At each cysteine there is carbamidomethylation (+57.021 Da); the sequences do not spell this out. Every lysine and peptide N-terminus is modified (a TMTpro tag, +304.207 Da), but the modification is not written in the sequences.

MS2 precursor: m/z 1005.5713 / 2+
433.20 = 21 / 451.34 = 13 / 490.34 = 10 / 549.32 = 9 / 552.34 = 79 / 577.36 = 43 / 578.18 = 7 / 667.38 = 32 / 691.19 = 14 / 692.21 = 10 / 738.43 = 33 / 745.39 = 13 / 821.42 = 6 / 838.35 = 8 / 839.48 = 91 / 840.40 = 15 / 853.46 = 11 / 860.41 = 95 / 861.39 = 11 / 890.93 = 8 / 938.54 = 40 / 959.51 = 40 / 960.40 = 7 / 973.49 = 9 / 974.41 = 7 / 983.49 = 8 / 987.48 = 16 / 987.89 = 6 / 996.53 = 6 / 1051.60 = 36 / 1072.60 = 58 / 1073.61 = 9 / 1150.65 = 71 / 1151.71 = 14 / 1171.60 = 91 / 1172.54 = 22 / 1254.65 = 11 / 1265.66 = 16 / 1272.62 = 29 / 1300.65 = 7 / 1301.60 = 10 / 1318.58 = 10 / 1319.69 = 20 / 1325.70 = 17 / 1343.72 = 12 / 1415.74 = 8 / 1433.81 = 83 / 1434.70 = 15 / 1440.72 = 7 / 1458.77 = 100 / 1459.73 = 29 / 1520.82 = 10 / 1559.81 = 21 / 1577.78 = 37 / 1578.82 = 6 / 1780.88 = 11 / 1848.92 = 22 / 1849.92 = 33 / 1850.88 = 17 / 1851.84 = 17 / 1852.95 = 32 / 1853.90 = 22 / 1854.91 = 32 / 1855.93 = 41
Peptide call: QGSPADVLVTADTK (99%)
Modified residues: only the fixed ones
Precursor mass error: -0.5 ppm
Explained intensity: 79%
Cleavages seen: 12 of 13
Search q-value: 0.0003
From protein: Molybdenum ABC transporter, periplasmic molybdenum-binding protein ModA (KY5_2512c, A0A291Q6W7)
Position in protein: 92-105
Taxon: Streptomyces formicae
Precursor neutral mass: 2009.128 Da
Order taken from the database: P4-A5
Explained peaks:
| m/z | ion |
|---|---|
| 1458.77 | b12 |
| 860.41 | b6 |
| 1171.60 | b9 |
| 839.48 | y5 |
| 1433.81 | y11 |
| 552.34 | y2 |
| 1150.65 | y8 |
| 1072.60 | b8 |
| 577.36 | b3 |
| 959.51 | b7 |
| 938.54 | y6 |
| 1577.78 | y13 |
| 1051.60 | y7 |
| 738.43 | y4 |
| 667.38 | y3 |
| 1272.62 | b10 |
| 1459.73 | b12 13C |
| 1172.54 | b9 13C |
| 1559.81 | b13 |
| 433.20 | b1 |
| 1319.69 | y10-NH3 |
| 1325.70 | b11-H2O |
| 1265.66 | y9 |
| 1434.70 | y11 13C |
| 840.40 | y5 13C |
| 1151.71 | y8 13C |
| 451.34 | y1 |
| 745.39 | b5 |
| 1343.72 | b11 |
| 861.39 | b6 13C |
| 1254.65 | b10-H2O |
| 1520.82 | y12 |
| 490.34 | b2 |
| 549.32 | a3 |
| 1073.61 | b8 13C |
| 1415.74 | y11-H2O |
| 578.18 | b3 13C |
| 960.40 | b7 13C |
| 1440.72 | b12-H2O |
| 996.53 | prec-H2O++ |
| 1578.82 | y13 13C |
| 821.42 | y5-H2O |

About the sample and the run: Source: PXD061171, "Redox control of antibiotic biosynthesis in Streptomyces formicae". Source organism: Streptomyces formicae. The sample was digested using trypsin. Data were collected with CID fragmentation on Orbitrap Eclipse. Expect fragment mass errors of up to 0.5 m/z.